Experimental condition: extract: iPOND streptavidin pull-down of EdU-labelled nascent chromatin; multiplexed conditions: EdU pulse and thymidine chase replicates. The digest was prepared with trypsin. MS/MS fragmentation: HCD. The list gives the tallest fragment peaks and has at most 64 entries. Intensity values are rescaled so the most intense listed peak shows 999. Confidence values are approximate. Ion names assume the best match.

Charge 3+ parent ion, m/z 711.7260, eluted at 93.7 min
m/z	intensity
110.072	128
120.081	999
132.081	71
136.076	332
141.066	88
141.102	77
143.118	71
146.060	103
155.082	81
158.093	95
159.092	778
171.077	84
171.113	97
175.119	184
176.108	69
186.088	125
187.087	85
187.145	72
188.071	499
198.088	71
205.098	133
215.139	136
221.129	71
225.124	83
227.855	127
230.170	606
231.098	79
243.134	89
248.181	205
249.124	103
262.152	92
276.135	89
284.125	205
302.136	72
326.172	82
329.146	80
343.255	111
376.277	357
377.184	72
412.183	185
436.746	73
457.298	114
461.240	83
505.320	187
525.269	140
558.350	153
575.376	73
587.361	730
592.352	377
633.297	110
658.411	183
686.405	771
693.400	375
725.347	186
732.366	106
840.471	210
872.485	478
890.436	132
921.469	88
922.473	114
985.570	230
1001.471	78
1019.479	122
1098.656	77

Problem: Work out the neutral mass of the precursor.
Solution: It comes to 2132.156 Da, via (m/z − 1.00728) × 3.

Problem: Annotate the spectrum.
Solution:
376.28,y1 +K[TMT6plex]
505.32,y2 +E
592.35,y3 +S
693.40,y4 +T
840.47,y5 +F
284.13,b3 +PAD
412.18,b4 +Q
525.27,b5 +L
725.35,b7 +AE
921.47,b9-H2O
141.10,a2
120.08,immonium F
230.17,tag ion

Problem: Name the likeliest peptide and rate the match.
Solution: PADQLAELTLGAIFTSEK[TMT6plex]
ID confidence: 99%
Alternative assignments: none close

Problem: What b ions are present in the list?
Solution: b3, b4, b5 and b7.